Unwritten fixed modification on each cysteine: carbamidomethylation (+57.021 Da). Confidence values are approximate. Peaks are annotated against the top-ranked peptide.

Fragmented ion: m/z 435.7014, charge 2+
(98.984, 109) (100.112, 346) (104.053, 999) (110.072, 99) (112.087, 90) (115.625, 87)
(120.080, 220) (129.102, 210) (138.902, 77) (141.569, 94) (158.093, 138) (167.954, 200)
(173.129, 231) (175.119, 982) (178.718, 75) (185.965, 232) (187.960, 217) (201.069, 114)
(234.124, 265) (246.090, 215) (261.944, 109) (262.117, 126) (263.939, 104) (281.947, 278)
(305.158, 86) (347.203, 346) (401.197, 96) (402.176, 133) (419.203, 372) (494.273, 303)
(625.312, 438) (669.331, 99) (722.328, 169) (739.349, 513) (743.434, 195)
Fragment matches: 175.12 is y1+ +R, 347.20 is y3+ +TA, 494.27 is y4+ +F, 625.31 is y5+ +M, 739.35 is y6+ +N, 246.09 is b2+ +MN, 158.09 is y1-NH3+, 722.33 is y6-NH3+, 104.05 is immonium M, 112.09 is immonium R-NH3, 120.08 is immonium F
Top candidate: MNMFTAR
Confidence: near certain
Alternative assignments: n/a
PTMs: none
Mass error: -0.6 ppm
Share of listed intensity explained: 53%
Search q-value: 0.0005
Measured neutral mass: 869.388 Da

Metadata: Digested with trypsin. MS2 fragmentation method: HCD.